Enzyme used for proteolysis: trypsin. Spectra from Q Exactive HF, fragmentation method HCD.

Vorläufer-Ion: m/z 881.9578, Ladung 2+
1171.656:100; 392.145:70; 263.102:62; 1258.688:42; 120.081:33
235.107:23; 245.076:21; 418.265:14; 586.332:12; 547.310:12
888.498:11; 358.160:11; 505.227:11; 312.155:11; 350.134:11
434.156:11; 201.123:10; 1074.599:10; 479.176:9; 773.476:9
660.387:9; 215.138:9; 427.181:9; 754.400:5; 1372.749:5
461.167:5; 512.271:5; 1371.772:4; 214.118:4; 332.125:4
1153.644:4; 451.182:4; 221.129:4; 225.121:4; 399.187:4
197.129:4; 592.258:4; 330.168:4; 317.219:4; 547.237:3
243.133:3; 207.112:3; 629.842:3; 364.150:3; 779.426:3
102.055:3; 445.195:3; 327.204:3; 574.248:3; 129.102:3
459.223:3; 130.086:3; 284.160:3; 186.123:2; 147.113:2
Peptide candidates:
  FDELSPSVDLLETGIK [almost certain]
PTMs: none
Error: -1.5 ppm
Share of listed intensity explained: 86%
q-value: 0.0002
Precursor neutral mass: 1761.901 Da
Order not shown by the fragments: F1-D2, S7-V8, G14-I15
Peaks accounted for: 102.055 -> immonium E, 120.081 -> immonium F, 129.102 -> y1-H2O, 130.086 -> y1-NH3, 147.113 -> y1, 201.123 -> internal LS, 215.138 -> internal EL-CO, 225.121 -> internal EL-H2O, 235.107 -> a2, 243.133 -> internal EL, 245.076 -> internal DE, 263.102 -> b2, 284.160 -> internal PSV, 312.155 -> internal ELS-H2O, 317.219 -> y3, 330.168 -> internal ELS, 358.160 -> internal DEL, 364.150 -> a3, 392.145 -> b3, 399.187 -> internal PSVD, 418.265 -> y4, 445.195 -> internal DELS, 505.227 -> b4, 512.271 -> internal PSVDL, 547.310 -> y5, 574.248 -> b5-H2O, 586.332 -> y11^2+, 592.258 -> b5, 629.842 -> y12^2+, 660.387 -> y6, 773.476 -> y7, 888.498 -> y8, 1074.599 -> y10, 1153.644 -> y11-H2O, 1171.656 -> y11, 1258.688 -> y12, 1371.772 -> y13